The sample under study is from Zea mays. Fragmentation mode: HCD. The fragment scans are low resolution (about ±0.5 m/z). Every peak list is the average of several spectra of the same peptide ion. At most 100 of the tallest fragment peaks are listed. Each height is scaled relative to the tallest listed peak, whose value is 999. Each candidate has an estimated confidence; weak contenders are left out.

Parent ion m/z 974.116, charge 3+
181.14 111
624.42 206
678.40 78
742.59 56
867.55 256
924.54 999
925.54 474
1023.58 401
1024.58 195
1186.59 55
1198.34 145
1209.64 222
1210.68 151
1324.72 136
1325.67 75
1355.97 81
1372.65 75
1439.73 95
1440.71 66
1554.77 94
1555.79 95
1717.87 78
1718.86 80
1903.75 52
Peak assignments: 624.42 = y5+ | 867.55 = y7+ | 924.54 = y8+ | 925.54 = y8+ M+1 | 1023.58 = y9+ | 1024.58 = y9+ M+1 | 1198.34 = y20++ | 1209.64 = y11+ | 1210.68 = y11+ M+1 | 1324.72 = y12+ | 1325.67 = y12+ M+1 | 1355.97 = y23++ | 1439.73 = y13+ | 1440.71 = y13+ M+1 | 1554.77 = y14+ | 1555.79 = y14+ M+1 | 1717.87 = y15+ | 1718.86 = y15+ M+1 | 1903.75 = y16+
Sequence: LPTITPWHAWYDDDGEVGGWTQGYR [0.99]
PTMs: none
Formula: C135H182N34O40
Matched intensity: 91%